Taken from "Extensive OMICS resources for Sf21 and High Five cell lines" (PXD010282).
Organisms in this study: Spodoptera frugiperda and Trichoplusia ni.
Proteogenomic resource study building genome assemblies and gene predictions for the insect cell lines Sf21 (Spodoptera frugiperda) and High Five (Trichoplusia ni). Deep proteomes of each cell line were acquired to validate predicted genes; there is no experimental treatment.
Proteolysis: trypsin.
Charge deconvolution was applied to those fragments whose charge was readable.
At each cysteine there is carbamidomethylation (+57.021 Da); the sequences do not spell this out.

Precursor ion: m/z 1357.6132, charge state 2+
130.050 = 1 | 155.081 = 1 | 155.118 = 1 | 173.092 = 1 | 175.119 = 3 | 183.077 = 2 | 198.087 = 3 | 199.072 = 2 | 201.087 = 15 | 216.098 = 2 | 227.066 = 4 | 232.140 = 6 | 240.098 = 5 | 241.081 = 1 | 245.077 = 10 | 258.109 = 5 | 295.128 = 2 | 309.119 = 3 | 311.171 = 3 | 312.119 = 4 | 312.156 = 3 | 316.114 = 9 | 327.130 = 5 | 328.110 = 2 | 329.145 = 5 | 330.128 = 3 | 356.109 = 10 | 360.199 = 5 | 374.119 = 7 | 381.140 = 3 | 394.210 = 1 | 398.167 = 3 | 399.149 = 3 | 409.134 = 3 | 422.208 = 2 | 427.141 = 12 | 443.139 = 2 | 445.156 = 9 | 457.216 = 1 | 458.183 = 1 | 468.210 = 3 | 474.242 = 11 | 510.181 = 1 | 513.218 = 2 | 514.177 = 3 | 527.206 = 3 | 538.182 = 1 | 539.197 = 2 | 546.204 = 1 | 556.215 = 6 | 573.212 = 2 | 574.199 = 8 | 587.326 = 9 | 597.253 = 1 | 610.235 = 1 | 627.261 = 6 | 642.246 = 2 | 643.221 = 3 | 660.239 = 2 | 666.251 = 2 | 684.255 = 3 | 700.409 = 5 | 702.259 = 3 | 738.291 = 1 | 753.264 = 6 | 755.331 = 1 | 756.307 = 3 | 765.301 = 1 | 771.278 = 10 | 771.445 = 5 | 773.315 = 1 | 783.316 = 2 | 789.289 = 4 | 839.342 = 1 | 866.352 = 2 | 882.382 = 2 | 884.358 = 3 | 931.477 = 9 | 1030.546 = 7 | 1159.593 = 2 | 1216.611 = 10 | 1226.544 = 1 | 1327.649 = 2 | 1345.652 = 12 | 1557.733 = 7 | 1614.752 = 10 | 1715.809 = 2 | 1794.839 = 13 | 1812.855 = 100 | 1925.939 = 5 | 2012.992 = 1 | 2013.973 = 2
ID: EDEAEQSIPTGPDEGEVCALLNQGR
Conf.: confident, 99%
Modified residues: only the fixed ones
Formula: C110H176N32O46S
Calculated monoisotopic mass: 2713.2137 Da
Mass error: -0.7 ppm
Matched intensity: 77%
Bonds covered: 22 of 24
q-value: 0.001
From protein: Actin-related protein 2/3 complex subunit 5 (ARPC5, X4YSR2)
Residues: 25-49
Organism: Spodoptera frugiperda
Observed mass: 2713.212 Da
Order not fixed by the main ion series: E1-D2, P12-D13
Identified fragments: y1 175.119 | y2 232.140 | y3 360.199 | y4 474.242 | y5 587.326 | y6 700.409 | y7 771.445 | y8 931.477 | y9 1030.546 | y10 1159.593 | y11 1216.611 | y12 1345.652 | y14 1557.733 | y15 1614.752 | y16 1715.809 | y17 1812.855 | y18 1925.939 | b2 245.077 | b3 374.119 | b4 445.156 | b5 574.199 | b6 702.259 | b7 789.289 | y4-NH3 457.216 | y12-H2O 1327.649 | y17-H2O 1794.839 | b2-H2O 227.066 | b3-H2O 356.109 | b7-H2O 771.278 | b8-H2O 884.358 | a5 546.204 | internal GP 155.081 | internal EA-CO 173.092 | internal EA-H2O 183.077 | internal QS-H2O 198.087 | internal EA 201.087 | internal QS 216.098 | internal EQ-H2O 240.098 | internal EQ 258.109 | internal EAE-H2O 312.119 | internal DEA 316.114 | internal AEQ 329.145 | internal EAE 330.128 | internal GPDE 399.149 | internal PTGPD 468.210 | internal PTGPDE 597.253 | internal PDEGEV 627.261